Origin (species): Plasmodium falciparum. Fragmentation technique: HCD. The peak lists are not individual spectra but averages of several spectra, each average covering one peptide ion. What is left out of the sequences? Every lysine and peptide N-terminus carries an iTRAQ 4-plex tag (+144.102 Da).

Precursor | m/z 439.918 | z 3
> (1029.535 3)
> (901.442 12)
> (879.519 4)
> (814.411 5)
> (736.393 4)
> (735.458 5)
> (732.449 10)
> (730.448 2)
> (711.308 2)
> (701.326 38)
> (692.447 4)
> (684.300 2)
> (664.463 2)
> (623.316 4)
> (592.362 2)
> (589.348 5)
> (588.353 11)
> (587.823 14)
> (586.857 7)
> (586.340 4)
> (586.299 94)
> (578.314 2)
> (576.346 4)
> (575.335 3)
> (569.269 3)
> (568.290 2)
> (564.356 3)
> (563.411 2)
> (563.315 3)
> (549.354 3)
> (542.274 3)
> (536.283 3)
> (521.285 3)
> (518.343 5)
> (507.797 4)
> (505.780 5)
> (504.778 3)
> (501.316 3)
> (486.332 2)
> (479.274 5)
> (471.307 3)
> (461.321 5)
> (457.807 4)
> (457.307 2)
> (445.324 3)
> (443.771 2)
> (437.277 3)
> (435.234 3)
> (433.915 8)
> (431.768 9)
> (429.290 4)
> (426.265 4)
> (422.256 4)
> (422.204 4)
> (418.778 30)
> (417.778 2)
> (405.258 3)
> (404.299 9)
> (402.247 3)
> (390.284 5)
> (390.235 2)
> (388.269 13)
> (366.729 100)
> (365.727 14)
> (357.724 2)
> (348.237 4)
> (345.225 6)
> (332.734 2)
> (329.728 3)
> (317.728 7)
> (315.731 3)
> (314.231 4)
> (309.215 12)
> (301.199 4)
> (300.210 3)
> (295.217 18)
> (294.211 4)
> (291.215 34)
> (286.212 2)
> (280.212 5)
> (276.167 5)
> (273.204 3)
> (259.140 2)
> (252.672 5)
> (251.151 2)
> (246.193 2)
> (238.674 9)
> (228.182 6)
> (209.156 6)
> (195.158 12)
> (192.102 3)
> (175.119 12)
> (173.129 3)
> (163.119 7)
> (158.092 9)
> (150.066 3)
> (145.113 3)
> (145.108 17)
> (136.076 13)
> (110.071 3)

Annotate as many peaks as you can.
175.119	y1 +R
276.167	y2 +T
586.299	y4 +FY
701.326	y5 +D
814.411	y6 +L
901.442	y7 +S
209.156	b1++ +K
252.672	b2++ +S
309.215	b3++ +L
732.449	b4 +D
366.729	b4++
879.519	b5 +F
158.092	y1-NH3
259.140	y2-NH3
422.204	y3-NH3
568.290	y4-H2O
569.269	y4-NH3
684.300	y5-NH3
486.332	b2-H2O
300.210	b3-H2O++
357.724	b4-H2O++
563.315	b7-H2O++
433.915	parent-H2O+++
136.076	imm(Y)
145.108	intact tag

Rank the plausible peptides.
KSLDFYTR
Certainty: 99%

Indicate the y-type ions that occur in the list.
y1, y2, y4, y5, y6 and y7.